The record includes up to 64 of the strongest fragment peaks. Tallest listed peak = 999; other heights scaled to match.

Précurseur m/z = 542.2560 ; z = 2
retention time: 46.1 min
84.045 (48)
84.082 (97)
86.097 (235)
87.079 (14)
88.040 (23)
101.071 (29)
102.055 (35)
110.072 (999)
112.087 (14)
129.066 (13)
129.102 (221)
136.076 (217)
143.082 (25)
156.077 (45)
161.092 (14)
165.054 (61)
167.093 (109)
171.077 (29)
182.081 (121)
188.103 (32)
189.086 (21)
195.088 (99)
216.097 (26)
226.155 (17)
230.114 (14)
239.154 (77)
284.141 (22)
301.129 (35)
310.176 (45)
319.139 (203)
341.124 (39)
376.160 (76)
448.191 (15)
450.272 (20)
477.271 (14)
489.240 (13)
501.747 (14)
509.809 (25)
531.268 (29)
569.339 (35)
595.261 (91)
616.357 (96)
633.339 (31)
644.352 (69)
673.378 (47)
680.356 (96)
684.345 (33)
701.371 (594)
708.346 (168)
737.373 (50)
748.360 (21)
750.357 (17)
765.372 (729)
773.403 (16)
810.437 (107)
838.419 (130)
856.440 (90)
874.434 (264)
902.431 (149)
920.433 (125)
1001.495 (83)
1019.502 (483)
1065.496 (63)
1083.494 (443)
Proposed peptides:
  RSM(ox)GFIGHY: high, 99%
Explained intensity: 67%
Backbone bonds with an ion: 5 of 8
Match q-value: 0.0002
Source protein: ATP-citrate synthase (ACLY, P53396)
Observed mass: 1082.497 Da
Marked peaks: 86.097 is immonium L/I; 110.072 is immonium H; 112.087 is immonium R-17; 136.076 is immonium Y; 167.093 is internal-GH-28; 182.081 is y1; 195.088 is internal-GH; 301.129 is y2-18; 319.139 is y2; 376.160 is y3; 448.191 is b4; 489.240 is y4; 531.268 is b5-64; 595.261 is b5; 644.352 is b6-64; 680.356 is a6; 701.371 is b7-64; 708.346 is b6; 737.373 is a7; 765.372 is b7; 874.434 is a8; 902.431 is b8; 1083.494 is parent

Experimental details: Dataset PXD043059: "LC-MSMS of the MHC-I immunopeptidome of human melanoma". Sample origin: Homo sapiens. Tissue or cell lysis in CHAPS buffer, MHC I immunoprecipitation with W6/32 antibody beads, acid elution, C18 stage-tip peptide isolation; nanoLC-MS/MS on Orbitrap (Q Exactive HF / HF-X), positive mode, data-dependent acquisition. No protease was added before measurement.